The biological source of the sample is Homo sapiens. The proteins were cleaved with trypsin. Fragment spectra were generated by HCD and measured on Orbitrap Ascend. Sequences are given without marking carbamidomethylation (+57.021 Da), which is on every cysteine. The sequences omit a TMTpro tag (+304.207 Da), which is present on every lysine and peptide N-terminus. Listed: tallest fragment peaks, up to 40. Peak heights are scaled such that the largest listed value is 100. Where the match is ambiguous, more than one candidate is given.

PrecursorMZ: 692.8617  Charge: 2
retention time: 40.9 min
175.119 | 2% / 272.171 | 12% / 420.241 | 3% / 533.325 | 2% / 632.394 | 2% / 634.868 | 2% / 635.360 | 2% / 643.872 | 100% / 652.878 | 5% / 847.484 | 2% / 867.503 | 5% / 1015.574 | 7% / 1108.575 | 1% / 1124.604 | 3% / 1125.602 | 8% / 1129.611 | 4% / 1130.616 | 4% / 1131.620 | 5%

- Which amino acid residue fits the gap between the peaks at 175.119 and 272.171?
  The difference is 97.052, which corresponds to proline (P), residue mass 97.053.

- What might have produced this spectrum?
  #1 DIVTNVS(ph)PR, high

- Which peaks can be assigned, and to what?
  175.119	y1
272.171	y2
420.241	b1
533.325	b2
632.394	b3
847.484	b5
867.503	y8-98
1015.574	b7-98
643.872	precursor-98^2